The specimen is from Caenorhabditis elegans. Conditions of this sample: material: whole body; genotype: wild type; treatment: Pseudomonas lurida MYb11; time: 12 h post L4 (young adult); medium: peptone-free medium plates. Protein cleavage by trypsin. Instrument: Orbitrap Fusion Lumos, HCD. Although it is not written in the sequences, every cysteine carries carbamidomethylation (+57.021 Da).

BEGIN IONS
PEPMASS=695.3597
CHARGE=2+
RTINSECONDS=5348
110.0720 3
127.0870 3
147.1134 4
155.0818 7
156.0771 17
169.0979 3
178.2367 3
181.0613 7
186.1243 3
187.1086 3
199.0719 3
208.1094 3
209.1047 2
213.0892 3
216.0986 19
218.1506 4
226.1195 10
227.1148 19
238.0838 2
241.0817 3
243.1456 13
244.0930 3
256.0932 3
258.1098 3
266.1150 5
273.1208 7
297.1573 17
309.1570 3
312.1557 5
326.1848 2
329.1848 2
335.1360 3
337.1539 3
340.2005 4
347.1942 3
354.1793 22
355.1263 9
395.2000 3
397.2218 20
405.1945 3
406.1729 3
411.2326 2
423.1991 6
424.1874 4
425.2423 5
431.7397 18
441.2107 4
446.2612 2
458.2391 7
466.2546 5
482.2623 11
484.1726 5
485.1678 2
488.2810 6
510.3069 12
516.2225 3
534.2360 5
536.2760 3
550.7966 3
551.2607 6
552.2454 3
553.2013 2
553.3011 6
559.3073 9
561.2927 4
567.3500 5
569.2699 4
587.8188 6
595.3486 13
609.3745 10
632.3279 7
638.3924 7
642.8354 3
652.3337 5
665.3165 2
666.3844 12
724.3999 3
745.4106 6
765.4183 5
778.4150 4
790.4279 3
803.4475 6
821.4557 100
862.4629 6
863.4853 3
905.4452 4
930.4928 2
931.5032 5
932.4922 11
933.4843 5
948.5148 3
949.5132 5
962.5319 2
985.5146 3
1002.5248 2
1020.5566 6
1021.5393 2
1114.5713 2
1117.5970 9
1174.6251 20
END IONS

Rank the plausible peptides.
SQGPAQPDVIGIAH
Probability correct: 0.99

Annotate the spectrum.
[(156.0771, "y1+"), (227.1148, "y2+"), (340.2005, "y3+"), (397.2218, "y4+"), (510.3069, "y5+"), (609.3745, "y6+"), (724.3999, "y7+"), (821.4557, "y8+"), (411.2326, "y8++"), (949.5132, "y9+"), (1020.5566, "y10+"), (1117.5970, "y11+"), (559.3073, "y11++"), (1174.6251, "y12+"), (587.8188, "y12++"), (216.0986, "b2+"), (273.1208, "b3+"), (441.2107, "b5+"), (569.2699, "b6+"), (209.1047, "y2-H2O+"), (803.4475, "y8-H2O+"), (931.5032, "y9-H2O+"), (932.4922, "y9-NH3+"), (466.2546, "y9-H2O++"), (550.7966, "y11-NH3++"), (642.8354, "y13-H2O++"), (199.0719, "b2-NH3+"), (256.0932, "b3-NH3+"), (423.1991, "b5-H2O+"), (424.1874, "b5-NH3+"), (551.2607, "b6-H2O+"), (552.2454, "b6-NH3+"), (127.0870, "GP-CO internal"), (155.0818, "GP internal"), (169.0979, "PA internal"), (213.0892, "PD internal"), (226.1195, "QP internal"), (297.1573, "PAQ internal"), (312.1557, "PDV internal"), (354.1793, "QGPA internal"), (425.2423, "PDVI internal"), (482.2623, "PDVIG internal"), (595.3486, "PDVIGI internal"), (110.0720, "imm(H)")]

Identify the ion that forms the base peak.
m/z 821.4557 corresponds to y8+, i.e. the last 8 residues (PDVIGIAH), charge 1+.